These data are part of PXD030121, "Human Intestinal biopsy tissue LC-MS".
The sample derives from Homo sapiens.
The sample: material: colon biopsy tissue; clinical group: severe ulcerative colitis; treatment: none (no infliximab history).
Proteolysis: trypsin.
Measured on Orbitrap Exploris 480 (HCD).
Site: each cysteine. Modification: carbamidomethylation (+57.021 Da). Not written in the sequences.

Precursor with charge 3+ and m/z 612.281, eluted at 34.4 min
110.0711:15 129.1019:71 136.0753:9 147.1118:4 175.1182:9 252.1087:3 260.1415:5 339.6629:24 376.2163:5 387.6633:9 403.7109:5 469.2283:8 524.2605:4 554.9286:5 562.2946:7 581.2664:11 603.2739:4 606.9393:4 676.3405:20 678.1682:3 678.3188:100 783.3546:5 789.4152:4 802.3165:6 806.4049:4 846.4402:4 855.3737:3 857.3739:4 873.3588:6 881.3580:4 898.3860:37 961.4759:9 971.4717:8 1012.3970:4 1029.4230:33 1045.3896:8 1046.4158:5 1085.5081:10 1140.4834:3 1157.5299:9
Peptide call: [+43.0058]-ELRPEDDMKPGSFDR (very low, 30%)
Peak annotations:
y1: 175.12
y5: 581.27
y6: 678.32
y6 2+: 339.66
y7: 806.40
y7 2+: 403.71
y8 2+: 469.23
y14 3+: 554.93
b6: 783.35
b7: 898.39
b8: 1029.42
b9: 1157.53
b7-NH3: 881.36
b8-NH3: 1012.40
b9-NH3: 1140.48
int MK: 260.14